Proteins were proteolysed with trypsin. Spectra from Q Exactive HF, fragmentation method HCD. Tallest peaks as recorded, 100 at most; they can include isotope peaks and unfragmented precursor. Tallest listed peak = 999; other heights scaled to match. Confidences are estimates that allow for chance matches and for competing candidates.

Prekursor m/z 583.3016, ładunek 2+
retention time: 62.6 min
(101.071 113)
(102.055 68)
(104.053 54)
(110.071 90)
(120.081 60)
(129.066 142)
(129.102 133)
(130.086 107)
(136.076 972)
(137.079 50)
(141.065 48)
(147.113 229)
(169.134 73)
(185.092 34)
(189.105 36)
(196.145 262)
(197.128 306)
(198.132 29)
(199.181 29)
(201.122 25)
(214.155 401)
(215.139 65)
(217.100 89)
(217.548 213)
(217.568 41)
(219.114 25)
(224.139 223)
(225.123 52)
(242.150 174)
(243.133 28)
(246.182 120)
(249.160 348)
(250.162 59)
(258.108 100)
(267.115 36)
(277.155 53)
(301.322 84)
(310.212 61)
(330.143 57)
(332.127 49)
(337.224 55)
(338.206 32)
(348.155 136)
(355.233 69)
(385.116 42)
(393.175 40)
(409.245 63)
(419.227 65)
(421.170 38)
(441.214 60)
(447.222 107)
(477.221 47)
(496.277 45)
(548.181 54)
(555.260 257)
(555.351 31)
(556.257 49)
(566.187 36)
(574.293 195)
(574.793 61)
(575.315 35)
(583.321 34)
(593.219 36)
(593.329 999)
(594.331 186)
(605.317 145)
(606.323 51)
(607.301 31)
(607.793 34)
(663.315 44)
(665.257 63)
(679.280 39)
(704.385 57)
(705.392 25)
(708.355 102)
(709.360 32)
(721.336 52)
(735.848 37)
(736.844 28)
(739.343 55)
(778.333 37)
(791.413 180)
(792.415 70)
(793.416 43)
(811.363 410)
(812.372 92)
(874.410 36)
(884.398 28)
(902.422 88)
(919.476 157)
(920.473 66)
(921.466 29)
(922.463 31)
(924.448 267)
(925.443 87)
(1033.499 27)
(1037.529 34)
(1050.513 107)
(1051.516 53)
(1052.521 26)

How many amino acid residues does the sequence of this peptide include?
10 residues long.

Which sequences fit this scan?
QLICDPSYVK - confident

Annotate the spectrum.
101.071: a1 | 129.102: y1-H2O | 130.086: y1-NH3 | 136.076: Y immonium | 137.079: Y immonium isotope | 147.113: y1 | 185.092: int(PS) | 189.105: int(IC-CO) | 214.155: a2 | 217.100: int(IC) | 224.139: b2-H2O | 225.123: b2-NH3 | 242.150: b2 | 246.182: y2 | 330.143: int(PSY-H2O) | 332.127: int(ICD) | 337.224: b3-H2O | 338.206: b3-NH3 | 348.155: int(PSY) | 355.233: b3 | 409.245: y3 | 441.214: b4-NH3 | 447.222: int(PSYV) | 496.277: y4 | 555.260: b5-H2O | 574.293: precursor-H2O++ | 574.793: precursor-H2O++ isotope | 575.315: y5-H2O | 593.329: y5 | 594.331: y5 isotope | 708.355: y6 | 709.360: y6 isotope | 739.343: b7-H2O | 811.363: y7 | 812.372: y7 isotope | 924.448: y8 | 925.443: y8 isotope | 1037.529: y9
Looks chimeric with: YLGAEYMQSVGNMRK, charge 3, m/z 582.94; its peaks: 277.155: b2 | 605.317: y5 | 704.385: y6 | 791.413: y7 | 919.476: y8 | 1050.513: y9